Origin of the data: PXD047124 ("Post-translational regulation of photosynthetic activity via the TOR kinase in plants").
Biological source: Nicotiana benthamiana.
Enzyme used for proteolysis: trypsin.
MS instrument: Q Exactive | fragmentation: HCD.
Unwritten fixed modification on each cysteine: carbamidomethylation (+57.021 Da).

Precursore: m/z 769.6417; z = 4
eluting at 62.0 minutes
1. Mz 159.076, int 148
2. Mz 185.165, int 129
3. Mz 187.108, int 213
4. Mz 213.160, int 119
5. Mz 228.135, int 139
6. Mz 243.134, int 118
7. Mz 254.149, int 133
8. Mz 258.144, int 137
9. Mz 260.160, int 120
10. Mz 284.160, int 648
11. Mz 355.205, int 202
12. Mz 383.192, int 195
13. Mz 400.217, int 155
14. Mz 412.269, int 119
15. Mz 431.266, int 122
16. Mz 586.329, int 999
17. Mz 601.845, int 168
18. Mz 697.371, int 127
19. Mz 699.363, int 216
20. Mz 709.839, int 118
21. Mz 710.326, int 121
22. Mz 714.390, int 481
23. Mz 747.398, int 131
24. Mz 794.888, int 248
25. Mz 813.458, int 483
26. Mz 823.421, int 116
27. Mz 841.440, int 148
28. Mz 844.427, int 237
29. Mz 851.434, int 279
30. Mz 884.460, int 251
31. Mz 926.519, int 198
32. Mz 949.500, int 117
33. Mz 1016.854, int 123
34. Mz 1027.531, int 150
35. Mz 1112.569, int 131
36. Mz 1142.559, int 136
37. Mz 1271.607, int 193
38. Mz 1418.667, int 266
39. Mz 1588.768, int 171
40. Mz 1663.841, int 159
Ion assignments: 355.205 (y3 +HAK); 699.363 (y6 +CAI); 1027.531 (y9 +TNL); 1142.559 (y10 +D); 1271.607 (y11 +E); 1418.667 (y12 +F); 709.839 (y12++); 1588.768 (y14 +GL); 794.888 (y14++); 844.427 (y15++ +V); 159.076 (b2 +SA); 258.144 (b3 +V); 400.217 (b5 +AA); 841.440 (b9); 823.421 (b9-H2O)
Interpretation: SAVAALQEAAEAYLVGLFEDTNLCAIHAK
Certainty: 0.90
Other contenders: none
Elemental formula: C136H215N35O44S
Monoisotopic mass: 3074.5383 Da
Share of listed intensity explained: 31%
Bonds covered: 12 of 28
Cleavage: one end was not made by the enzyme